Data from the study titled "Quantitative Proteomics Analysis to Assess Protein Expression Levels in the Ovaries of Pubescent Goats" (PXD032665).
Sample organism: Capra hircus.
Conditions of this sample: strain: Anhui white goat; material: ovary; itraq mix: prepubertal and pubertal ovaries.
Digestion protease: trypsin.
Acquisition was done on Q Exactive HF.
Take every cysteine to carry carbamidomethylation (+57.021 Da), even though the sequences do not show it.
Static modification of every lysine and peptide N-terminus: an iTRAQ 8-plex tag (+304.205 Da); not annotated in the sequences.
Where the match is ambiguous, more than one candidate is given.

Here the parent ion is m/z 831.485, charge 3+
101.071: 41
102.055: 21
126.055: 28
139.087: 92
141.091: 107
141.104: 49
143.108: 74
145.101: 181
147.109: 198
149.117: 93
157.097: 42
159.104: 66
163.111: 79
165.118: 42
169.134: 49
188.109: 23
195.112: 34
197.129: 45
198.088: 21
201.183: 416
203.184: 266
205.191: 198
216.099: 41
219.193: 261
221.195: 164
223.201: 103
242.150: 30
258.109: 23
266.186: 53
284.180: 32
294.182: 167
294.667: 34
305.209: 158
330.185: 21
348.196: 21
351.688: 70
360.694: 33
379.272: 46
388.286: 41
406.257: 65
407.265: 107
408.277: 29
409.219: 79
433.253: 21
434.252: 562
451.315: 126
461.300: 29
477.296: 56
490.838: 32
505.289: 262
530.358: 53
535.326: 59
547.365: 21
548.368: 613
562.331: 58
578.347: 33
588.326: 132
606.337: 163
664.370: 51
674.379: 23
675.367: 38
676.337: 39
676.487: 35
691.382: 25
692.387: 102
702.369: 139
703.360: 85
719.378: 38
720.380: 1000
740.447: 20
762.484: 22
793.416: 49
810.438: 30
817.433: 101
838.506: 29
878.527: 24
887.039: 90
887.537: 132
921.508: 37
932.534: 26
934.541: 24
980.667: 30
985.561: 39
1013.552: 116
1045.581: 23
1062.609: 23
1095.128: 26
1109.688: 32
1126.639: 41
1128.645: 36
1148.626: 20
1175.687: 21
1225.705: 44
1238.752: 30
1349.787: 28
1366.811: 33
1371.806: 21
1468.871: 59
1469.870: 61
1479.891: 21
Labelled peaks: y1 +K = 451.32 | y2 +P = 548.37 | y3 +K = 980.67 | y3 2+ = 490.84 | y5 +EE = 1238.75 | y6 +Q = 1366.81 | y7 +I = 1479.89 | y7 2+ = 740.45 | y9 2+ +PV = 838.51 | y10 2+ +P = 887.04 | b1 +E = 434.25 | b2 +A = 505.29 | b3 +T = 606.34 | b4 +N = 720.38 | b5 +P = 817.43 | b7 +PV = 1013.55 | b8 +I = 1126.64 | y2-H2O = 530.36 | y6-NH3 = 1349.79 | y10-NH3 2+ = 878.53 | b3-H2O = 588.33 | b4-H2O = 702.37 | b4-NH3 = 703.36 | a1 = 406.26 | a2 = 477.30 | a3 = 578.35 | a4 = 692.39 | a7 = 985.56 | internal PV-CO = 169.13 | internal PP = 195.11 | internal PV = 197.13 | internal TN-H2O = 198.09 | internal TN = 216.10 | internal IQ = 242.15 | internal QE = 258.11 | internal PPV = 294.18 | internal PPVI = 407.27 | immonium Q = 101.07 | immonium E = 102.06 | tag ion = 305.21 | y10 2+ iso1 = 887.54
Potential peptides:
#1 EATNPPVIQEEKPK (prob. 0.99)
PTMs: only the fixed ones
Share of listed intensity explained: 55%
Neutral mass: 2491.433 Da
Order taken from the database: P6-V7